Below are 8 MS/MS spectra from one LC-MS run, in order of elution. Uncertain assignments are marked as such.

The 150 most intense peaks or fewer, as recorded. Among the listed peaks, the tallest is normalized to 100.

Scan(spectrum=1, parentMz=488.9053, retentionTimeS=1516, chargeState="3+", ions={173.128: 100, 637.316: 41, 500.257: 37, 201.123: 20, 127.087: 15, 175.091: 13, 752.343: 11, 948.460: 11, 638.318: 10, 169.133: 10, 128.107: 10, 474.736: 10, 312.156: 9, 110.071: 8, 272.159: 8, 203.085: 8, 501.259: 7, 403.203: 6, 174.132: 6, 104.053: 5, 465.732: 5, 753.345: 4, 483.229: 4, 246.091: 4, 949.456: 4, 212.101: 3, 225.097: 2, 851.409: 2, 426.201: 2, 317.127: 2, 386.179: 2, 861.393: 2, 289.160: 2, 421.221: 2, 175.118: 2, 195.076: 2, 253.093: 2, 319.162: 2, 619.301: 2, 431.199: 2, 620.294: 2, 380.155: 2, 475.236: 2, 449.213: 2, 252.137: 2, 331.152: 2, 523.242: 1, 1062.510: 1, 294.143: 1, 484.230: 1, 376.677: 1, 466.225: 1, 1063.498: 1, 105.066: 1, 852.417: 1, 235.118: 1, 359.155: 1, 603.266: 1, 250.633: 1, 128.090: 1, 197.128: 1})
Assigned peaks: 175.12 y_1; 289.16 y_3; 500.26 y_5; 250.63 y_5(2+); 637.32 y_6; 319.16 y_6(2+); 752.34 y_7; 376.68 y_7(2+); 851.41 y_8; 948.46 y_9; 474.74 y_9(2+); 201.12 b_2; 272.16 b_3; 403.20 b_4; 483.23 b_9(2+); 1062.51 b_10; 386.18 y_4-NH3; 620.29 y_6-NH3; 465.73 y_9-H2O(2+); 466.23 y_9-NH3(2+); 523.24 b_10-NH3(2+); 173.13 a_2; 169.13 int. PV-CO; 175.09 int. AM-CO; 197.13 int. PV; 203.09 int. AM; 212.10 int. NP; 225.10 int. DH-CO; 235.12 int. HP; 246.09 int. MN; 253.09 int. DH; 312.16 int. PVD; 317.13 int. AMN; 426.20 int. NPVD; 449.21 int. PVDH; 104.05 imm(M); 110.07 imm(H); 174.13 a_2+i; 475.24 y_9(2+)+i; 501.26 y_5+i; 638.32 y_6+i; 753.35 y_7+i; 852.42 y_8+i; 949.46 y_9+i
Rank 1: SIAMNPVDHPNGGR
Estimated probability: 0.99
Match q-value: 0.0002 | Residues the ladder does not order: S1-I2

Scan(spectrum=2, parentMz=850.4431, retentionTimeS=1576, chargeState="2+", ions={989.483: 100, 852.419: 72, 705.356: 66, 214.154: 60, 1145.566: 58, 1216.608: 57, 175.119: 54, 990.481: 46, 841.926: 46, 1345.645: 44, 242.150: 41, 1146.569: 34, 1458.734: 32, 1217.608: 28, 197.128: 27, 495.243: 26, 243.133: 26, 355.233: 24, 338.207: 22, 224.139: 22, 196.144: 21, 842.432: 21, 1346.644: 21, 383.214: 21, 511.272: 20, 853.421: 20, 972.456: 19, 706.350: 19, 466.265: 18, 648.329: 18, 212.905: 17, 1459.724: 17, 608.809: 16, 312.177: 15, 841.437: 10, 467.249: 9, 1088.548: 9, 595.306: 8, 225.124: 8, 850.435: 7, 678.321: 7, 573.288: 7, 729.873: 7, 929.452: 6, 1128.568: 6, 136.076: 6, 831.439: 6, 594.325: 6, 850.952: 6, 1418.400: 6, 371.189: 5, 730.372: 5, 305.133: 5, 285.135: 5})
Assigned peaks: 175.12 y_1; 312.18 y_2; 383.21 y_3; 511.27 y_4; 648.33 y_5; 705.36 y_6; 852.42 y_7; 989.48 y_8; 495.24 y_8(2+); 1088.55 y_9; 1145.57 y_10; 573.29 y_10(2+); 1216.61 y_11; 608.81 y_11(2+); 1345.65 y_12; 1458.73 y_13; 729.87 y_13(2+); 242.15 b_2; 355.23 b_3; 595.31 b_11(2+); 972.46 y_8-NH3; 224.14 b_2-H2O; 225.12 b_2-NH3; 338.21 b_3-NH3; 466.27 b_4-H2O; 467.25 b_4-NH3; 594.33 b_6-H2O; 831.44 b_8-NH3; 214.15 a_2; 841.44 precursor-H2O(2+); 841.93 precursor-NH3(2+); 243.13 int. LE; 285.14 int. HF; 371.19 int. LEAG; 730.37 y_13(2+)+i; 842.43 precursor-NH3(2+)+i; 853.42 y_7+i; 990.48 y_8+i; 1146.57 y_10+i; 1217.61 y_11+i; 1346.64 y_12+i
Rank 1: QLLEAGVHFGHQAHR
Estimated probability: 0.99
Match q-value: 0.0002 | Residues the ladder does not order: Q1-L2

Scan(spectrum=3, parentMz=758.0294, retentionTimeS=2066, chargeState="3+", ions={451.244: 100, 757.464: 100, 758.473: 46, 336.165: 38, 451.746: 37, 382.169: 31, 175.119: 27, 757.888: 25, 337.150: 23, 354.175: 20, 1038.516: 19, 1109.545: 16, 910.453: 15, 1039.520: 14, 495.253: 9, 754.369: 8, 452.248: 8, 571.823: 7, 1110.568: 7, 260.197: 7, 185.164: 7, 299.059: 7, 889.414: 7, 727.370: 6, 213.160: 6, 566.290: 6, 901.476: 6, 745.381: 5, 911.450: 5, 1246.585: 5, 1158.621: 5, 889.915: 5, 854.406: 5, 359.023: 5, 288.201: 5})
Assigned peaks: 175.12 y_1; 754.37 y_6; 910.45 y_8; 1038.52 y_9; 1109.55 y_10; 889.41 y_17(2+); 382.17 b_4; 495.25 b_5; 566.29 b_6; 354.18 a_4; 889.92 y_17(2+)+i; 911.45 y_8+i; 1039.52 y_9+i
Rank 1: [Gln->pyro-Glu]-QNGVIAMSAGNHAQGVAYHAHR
Estimated probability: 0.90
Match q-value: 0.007 | Residues the ladder does not order: Q1-V4, M7-H12, G15-V16, A17-H21

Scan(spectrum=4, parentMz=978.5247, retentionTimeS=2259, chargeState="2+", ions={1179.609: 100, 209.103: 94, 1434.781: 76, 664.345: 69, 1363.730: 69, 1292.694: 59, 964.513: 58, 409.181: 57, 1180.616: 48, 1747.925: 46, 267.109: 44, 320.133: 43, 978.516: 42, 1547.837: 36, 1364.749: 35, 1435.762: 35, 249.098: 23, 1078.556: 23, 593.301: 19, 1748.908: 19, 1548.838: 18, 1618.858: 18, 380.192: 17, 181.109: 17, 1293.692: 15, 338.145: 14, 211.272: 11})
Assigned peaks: 964.51 y_8; 1078.56 y_9; 1179.61 y_10; 1292.69 y_11; 1363.73 y_12; 1434.78 y_13; 1547.84 y_14; 1747.93 y_16; 209.10 b_2; 338.15 b_3; 409.18 b_4; 593.30 b_6; 664.35 b_7; 320.13 b_3-H2O; 181.11 a_2; 978.52 precursor(2+); 1180.62 y_10+i; 1293.69 y_11+i; 1548.84 y_14+i
Rank 1: HAEALAAITNPTVNSYKR
Estimated probability: 0.90
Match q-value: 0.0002 | Residues the ladder does not order: H1-A2, P11-R18

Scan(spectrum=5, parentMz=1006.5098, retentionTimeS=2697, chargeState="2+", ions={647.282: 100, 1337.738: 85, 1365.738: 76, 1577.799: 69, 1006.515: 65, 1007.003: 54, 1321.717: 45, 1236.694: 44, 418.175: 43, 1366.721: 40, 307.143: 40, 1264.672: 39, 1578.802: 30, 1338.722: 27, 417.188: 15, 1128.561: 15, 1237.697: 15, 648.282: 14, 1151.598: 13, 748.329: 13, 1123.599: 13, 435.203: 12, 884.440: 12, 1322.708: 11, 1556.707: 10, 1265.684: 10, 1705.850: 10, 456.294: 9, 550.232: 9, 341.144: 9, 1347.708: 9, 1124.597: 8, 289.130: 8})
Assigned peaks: 307.14 y_2; 435.20 y_3; 550.23 y_4; 647.28 y_5; 748.33 y_6; 1128.56 y_10; 1556.71 y_14; 456.29 b_4; 884.44 b_8; 1151.60 b_11; 1264.67 b_12; 1365.74 b_13; 1577.80 b_15; 1705.85 b_16; 289.13 y_2-H2O; 417.19 y_3-H2O; 418.18 y_3-NH3; 1347.71 b_13-H2O; 1123.60 a_11; 1236.69 a_12; 1337.74 a_13; 341.14 int. PDQ; 648.28 y_5+i; 1124.60 a_11+i; 1237.70 a_12+i; 1265.68 b_12+i; 1578.80 b_15+i
Rank 1: SRLVGPNC[Carbamidomethyl]PGLLTPDQC[Carbamidomethyl]K
Estimated probability: 0.45
Not ruled out: SRLVGPNC[Carbamidomethyl]PGILTPDQC[Carbamidomethyl]K (0.45)

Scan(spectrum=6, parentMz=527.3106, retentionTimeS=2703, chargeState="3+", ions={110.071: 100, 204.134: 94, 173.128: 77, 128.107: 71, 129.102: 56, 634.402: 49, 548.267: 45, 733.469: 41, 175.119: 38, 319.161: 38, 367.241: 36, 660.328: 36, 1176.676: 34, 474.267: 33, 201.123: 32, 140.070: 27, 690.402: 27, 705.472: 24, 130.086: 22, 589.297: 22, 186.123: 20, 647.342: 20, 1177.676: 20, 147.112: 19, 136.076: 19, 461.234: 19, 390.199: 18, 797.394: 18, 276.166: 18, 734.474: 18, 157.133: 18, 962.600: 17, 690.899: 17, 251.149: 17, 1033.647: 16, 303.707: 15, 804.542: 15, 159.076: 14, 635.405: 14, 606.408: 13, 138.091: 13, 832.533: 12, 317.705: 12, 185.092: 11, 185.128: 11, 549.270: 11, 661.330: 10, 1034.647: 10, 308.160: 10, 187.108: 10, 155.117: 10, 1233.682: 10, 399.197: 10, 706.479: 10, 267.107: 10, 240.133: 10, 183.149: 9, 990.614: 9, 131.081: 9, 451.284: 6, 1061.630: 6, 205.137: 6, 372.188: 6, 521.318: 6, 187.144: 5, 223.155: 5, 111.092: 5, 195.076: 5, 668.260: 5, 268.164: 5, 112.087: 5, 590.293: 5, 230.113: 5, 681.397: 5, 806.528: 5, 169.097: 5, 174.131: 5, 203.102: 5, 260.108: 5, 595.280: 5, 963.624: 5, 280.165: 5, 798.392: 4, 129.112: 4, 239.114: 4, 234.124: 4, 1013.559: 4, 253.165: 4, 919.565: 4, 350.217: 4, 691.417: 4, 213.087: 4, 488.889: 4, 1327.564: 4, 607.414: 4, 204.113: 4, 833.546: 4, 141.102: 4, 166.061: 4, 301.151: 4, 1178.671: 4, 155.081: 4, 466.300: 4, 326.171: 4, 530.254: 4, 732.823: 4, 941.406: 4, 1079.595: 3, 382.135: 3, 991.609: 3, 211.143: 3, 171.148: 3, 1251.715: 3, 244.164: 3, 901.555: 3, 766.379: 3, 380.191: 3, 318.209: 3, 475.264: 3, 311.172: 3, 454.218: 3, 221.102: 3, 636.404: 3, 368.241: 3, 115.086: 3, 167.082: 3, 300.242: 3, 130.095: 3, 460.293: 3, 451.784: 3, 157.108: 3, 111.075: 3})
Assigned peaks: 147.11 y_1; 204.13 y_2; 319.16 y_3; 390.20 y_4; 461.23 y_5; 548.27 y_6; 647.34 y_7; 1013.56 y_11; 690.40 y_14(2+); 201.12 b_2; 129.10 y_1-H2O; 130.09 y_1-NH3; 186.12 y_2-H2O; 187.11 y_2-NH3; 301.15 y_3-H2O; 372.19 y_4-H2O; 530.25 y_6-H2O; 681.40 y_14-H2O(2+); 280.17 b_3-H2O; 173.13 a_2; 230.11 int. SAA; 268.16 int. PGL; 466.30 int. PGLVV; 521.32 int. PLRPG; 634.40 int. PLRPGL; 112.09 imm(R-NH3); 174.13 a_2+i; 205.14 y_2+i; 549.27 y_6+i; 635.41 int. PLRPGL+i; 636.40 int. PLRPGL+2i; 690.90 y_14(2+)+i
Rank 1: VTPLRPGLVVSAADGK
Estimated probability: 0.99
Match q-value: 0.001 | Residues the ladder does not order: V1-T2, P3-R5, P6-V9

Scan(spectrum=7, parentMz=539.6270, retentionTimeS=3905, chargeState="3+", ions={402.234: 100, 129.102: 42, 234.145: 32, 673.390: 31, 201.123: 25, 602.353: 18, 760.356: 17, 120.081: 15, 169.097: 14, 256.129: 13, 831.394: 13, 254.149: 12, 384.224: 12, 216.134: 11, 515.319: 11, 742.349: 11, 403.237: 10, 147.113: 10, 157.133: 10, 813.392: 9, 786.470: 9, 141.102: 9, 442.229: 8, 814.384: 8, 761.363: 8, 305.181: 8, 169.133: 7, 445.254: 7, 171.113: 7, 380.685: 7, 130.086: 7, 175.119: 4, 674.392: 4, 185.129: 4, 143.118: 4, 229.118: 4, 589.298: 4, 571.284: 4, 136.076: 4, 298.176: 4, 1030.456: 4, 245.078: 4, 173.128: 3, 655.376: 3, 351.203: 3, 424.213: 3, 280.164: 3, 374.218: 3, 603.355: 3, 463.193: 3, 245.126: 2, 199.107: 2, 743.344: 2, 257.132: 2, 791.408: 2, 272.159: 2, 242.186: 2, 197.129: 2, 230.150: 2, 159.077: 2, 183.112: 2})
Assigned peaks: 147.11 y_1; 234.15 y_2; 305.18 y_3; 402.23 y_4; 515.32 y_5; 602.35 y_6; 673.39 y_7; 786.47 y_8; 199.11 b_2; 298.18 b_3; 442.23 b_5; 589.30 b_6; 760.36 b_8; 831.39 b_9; 129.10 y_1-H2O; 130.09 y_1-NH3; 216.13 y_2-H2O; 384.22 y_4-H2O; 655.38 y_7-H2O; 280.16 b_3-H2O; 571.28 b_6-H2O; 742.35 b_8-H2O; 813.39 b_9-H2O; 171.11 a_2; 141.10 int. PA-CO; 157.13 int. AL-CO; 159.08 int. AS; 169.10 int. PA; 169.13 int. PV-CO; 173.13 int. SL-CO; 183.11 int. SL-H2O; 185.13 int. AL; 197.13 int. PV; 201.12 int. SL; 254.15 int. PVG; 256.13 int. PAS; 272.16 int. LAS; 120.08 imm(F); 257.13 int. PAS+i; 403.24 y_4+i; 603.36 y_6+i; 674.39 y_7+i; 761.36 b_8+i
Rank 1: TPVGSFNGALASLPASK
Estimated probability: 0.99
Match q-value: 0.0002 | Residues the ladder does not order: T1-P2, G4-S5, N7-G8

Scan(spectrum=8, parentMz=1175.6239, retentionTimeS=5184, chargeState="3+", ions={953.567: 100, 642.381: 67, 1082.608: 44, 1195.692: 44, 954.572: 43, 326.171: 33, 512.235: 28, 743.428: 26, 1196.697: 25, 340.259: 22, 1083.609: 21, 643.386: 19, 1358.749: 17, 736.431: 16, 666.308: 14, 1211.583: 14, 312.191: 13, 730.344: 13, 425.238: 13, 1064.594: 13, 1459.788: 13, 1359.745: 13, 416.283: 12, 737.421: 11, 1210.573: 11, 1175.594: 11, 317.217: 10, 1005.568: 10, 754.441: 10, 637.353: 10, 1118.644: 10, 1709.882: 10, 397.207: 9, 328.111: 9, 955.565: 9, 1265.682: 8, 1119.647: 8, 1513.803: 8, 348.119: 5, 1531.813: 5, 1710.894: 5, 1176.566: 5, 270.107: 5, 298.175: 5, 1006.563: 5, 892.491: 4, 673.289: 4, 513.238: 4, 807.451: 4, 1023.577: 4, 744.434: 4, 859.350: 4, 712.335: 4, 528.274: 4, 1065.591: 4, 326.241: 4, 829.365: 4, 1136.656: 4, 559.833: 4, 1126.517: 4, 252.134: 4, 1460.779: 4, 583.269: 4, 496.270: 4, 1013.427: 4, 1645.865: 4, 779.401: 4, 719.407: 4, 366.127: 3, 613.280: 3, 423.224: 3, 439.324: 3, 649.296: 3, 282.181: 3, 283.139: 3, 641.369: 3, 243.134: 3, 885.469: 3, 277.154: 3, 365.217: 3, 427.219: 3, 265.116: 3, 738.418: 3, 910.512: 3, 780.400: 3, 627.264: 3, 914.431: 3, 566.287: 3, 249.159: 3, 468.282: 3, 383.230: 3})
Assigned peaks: 317.22 y_3; 416.28 y_4; 642.38 y_6; 743.43 y_7; 953.57 y_9; 1082.61 y_10; 1195.69 y_11; 1358.75 y_12; 1459.79 y_13; 1645.87 y_15; 340.26 b_3; 439.32 b_4; 754.44 b_7; 1023.58 b_10; 1136.66 b_11; 468.28 y_9-H2O(2+); 1064.59 y_10-H2O; 1513.80 y_14-NH3; 736.43 b_7-H2O; 737.42 b_7-NH3; 1005.57 b_10-H2O; 1118.64 b_11-H2O; 243.13 int. IE; 249.16 int. YI-CO; 265.12 int. TY; 277.15 int. YI; 283.14 int. NPA; 312.19 int. PIT; 326.17 int. PDL; 326.24 int. ILV; 328.11 int. DPD; 348.12 int. MTD; 383.23 int. PATI; 397.21 int. PDLA; 425.24 int. PEVV; 427.22 int. TPEV; 512.24 int. PDLAD; 583.27 int. PDLADA; 637.35 int. PITPEV; 513.24 int. PDLAD+i; 643.39 y_6+i; 744.43 y_7+i; 954.57 y_9+i; 1006.56 b_10-H2O+i; 1065.59 y_10-H2O+i; 1083.61 y_10+i; 1119.65 b_11-H2O+i; 1196.70 y_11+i; 1359.75 y_12+i; 1460.78 y_13+i
Rank 1: IILVNSNPATIMTDPDLADATYIEPITPEVVAK
Estimated probability: 0.90
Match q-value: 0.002 | Residues the ladder does not order: N5-N7, P8-T10, M12-A18, D19-A20, P25-I26, P28-E29, V31-K33

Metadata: Taxonomy: Hyphomicrobium sp. MC8b. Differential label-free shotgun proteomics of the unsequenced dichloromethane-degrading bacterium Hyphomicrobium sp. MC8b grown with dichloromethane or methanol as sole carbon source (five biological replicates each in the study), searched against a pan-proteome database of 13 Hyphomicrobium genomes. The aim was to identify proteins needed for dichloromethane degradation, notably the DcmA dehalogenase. Sample details: strain: MC8b; material: cells; medium: mineral minimal medium; time: exponential phase; genome: PRJEB40967. The proteins were cleaved with trypsin. Acquired on Q Exactive HF.